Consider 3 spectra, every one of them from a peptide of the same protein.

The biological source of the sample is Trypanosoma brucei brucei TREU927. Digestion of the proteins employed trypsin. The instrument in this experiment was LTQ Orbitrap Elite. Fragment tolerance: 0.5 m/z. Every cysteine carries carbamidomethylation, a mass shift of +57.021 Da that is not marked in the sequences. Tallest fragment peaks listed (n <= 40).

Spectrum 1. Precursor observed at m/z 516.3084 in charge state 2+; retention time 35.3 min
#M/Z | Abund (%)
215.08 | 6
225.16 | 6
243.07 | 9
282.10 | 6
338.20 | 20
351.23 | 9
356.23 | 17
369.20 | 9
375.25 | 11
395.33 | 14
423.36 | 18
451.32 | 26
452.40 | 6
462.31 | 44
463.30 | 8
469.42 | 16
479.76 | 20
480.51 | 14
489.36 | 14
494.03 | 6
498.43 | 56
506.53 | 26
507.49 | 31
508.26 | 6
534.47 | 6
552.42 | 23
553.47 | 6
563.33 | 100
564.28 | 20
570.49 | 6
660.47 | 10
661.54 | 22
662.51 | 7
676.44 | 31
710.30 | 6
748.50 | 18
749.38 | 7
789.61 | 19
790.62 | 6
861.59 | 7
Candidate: ELLLTSSLR (0.99)
Labelled peaks: a2 = 215.08; b2-H2O = 225.16; b2 = 243.07; y5++ = 282.10; b3-H2O = 338.20; b3 = 356.23; y3 = 375.25; y7++ = 395.33; b4-H2O = 451.32; b4-H2O isotope = 452.40; y4 = 462.31; y4 isotope = 463.30; b4 = 469.42; precursor-H2O++ = 507.49; b5-H2O = 552.42; b5-H2O isotope = 553.47; y5 = 563.33; y5 isotope = 564.28; b5 = 570.49; y6 = 676.44; y7 = 789.61; y7 isotope = 790.62

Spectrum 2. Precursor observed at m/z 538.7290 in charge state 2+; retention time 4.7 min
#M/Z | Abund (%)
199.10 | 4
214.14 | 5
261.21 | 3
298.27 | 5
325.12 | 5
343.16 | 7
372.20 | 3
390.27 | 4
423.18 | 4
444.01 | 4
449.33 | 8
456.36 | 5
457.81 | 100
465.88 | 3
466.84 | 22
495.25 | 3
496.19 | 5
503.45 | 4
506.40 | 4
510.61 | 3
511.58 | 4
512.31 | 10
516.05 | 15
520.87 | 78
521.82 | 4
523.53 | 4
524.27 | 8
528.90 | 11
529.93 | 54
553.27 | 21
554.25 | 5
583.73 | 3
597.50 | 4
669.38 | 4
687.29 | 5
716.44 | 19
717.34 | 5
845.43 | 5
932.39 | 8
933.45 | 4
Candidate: GSSEYYENK (0.99)
Labelled peaks: b3-H2O = 214.14; y2 = 261.21; b4-H2O = 343.16; y3-H2O = 372.20; y3 = 390.27; y6++ = 423.18; y7-H2O++ = 457.81; y7++ = 466.84; b5 = 524.27; precursor-H2O++ = 529.93; y4 = 553.27; y4 isotope = 554.25; b6-H2O = 669.38; b6 = 687.29; y5 = 716.44; y5 isotope = 717.34; y6 = 845.43; y7 = 932.39; y7 isotope = 933.45

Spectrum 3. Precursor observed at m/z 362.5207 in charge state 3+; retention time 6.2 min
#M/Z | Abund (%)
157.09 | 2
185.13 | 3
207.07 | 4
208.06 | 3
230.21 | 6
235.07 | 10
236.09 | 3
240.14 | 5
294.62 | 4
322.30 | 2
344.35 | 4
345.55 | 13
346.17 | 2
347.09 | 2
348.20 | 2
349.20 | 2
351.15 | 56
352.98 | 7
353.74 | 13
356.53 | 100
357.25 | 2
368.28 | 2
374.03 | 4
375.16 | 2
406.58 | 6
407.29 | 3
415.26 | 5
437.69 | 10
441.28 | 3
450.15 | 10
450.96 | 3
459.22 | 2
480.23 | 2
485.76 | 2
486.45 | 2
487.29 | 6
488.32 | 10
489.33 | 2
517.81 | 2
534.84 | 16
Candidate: QQQLEHFR (0.98)
Labelled peaks: b2-NH3 = 240.14; y4++ = 294.62; y2 = 322.30; y5++ = 351.15; precursor-H2O+++ = 356.53; y6++ = 415.26; y3-H2O = 441.28; y3 = 459.22

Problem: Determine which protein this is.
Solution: G domain-containing protein (Tb08.26A17.870, Q57XB3).

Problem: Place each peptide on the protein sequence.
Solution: GSSEYYENK (62-70), QQQLEHFR (91-98), ELLLTSSLR (437-445).

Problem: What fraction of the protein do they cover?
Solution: The sequence coverage is 26 of 477 residues, equal to 5%.